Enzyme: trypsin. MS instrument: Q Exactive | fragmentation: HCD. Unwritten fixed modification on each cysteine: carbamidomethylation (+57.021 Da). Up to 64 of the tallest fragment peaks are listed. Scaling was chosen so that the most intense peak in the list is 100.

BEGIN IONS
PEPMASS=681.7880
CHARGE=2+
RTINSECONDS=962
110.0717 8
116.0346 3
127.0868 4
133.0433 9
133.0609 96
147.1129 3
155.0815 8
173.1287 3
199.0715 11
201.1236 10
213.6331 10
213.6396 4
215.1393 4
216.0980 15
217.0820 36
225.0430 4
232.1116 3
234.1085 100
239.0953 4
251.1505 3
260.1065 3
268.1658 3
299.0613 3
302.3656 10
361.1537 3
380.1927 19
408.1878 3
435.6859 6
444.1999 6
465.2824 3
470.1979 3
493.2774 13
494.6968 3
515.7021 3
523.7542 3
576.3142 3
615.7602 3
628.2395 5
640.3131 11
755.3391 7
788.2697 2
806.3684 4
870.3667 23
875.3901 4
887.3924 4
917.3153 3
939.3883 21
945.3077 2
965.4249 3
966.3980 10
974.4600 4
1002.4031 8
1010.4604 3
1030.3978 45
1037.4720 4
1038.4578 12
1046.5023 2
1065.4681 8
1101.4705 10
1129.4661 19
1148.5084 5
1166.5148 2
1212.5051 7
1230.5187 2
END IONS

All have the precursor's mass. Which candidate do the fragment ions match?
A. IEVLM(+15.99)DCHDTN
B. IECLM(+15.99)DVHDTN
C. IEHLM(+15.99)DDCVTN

Selected: C, IEHLM(+15.99)DDCVTN.

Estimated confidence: near certain, 99%
Assignments:
110.07  Imm-H
116.03  y1-NH3
133.04  Imm-C(cam)
133.06  y1
173.13  internal VT-CO
201.12  internal VT
215.14  a2
216.10  y2-H2O
217.08  y2-NH3
232.11  internal CV-CO
234.11  y2
251.15  internal HL
260.11  internal CV
361.15  internal CVT
380.19  b3
435.69  b7++
465.28  a4
493.28  b4
515.70  b8++
576.31  b5-CH4SO
615.76  b10++
640.31  b5
755.34  b6
806.37  b7-CH4SO
870.37  b7
966.40  b8-CH4SO
1002.40  a8
1030.40  b8
1065.47  b9-CH4SO
1101.47  a9
1129.47  b9
1166.51  b10-CH4SO
1212.51  b10-H2O
1230.52  b10